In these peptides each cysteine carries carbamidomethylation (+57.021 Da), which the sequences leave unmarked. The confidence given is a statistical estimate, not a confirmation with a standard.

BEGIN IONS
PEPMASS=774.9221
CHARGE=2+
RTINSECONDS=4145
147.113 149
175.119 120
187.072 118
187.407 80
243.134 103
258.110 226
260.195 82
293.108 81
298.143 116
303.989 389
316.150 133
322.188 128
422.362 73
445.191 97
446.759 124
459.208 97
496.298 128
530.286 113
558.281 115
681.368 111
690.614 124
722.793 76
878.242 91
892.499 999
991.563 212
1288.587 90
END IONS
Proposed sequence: LESEVVPALDHALR (prob. 90%)
PTMs: none
Bond coverage: 6 of 13
Protein: Prominin 1 b isoform X1 (prom1b, A0AC58H1V2)
Protein positions: 259-272
Residues whose order the peaks leave open: L1-E2, S3-E4, P7-D10, H11-L13
Fragment ions: y1 at 175.119; b2 at 243.134; internal SEV at 316.150; internal HAL at 322.188; internal ESEV at 445.191; b4 at 459.208; y4 at 496.298; b5 at 558.281; y8 at 892.499; y9 at 991.563

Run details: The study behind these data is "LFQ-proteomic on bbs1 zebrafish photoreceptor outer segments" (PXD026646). The sample was prepared from Danio rerio. Experimental condition: material: photoreceptor outer segments (retina); genotype: wild type sibling; time: adult, 5 months; extract: sucrose gradient enriched outer segments. Peptides were produced with trypsin as the protease. Spectra were acquired by HCD fragmentation; the instrument was Q Exactive HF.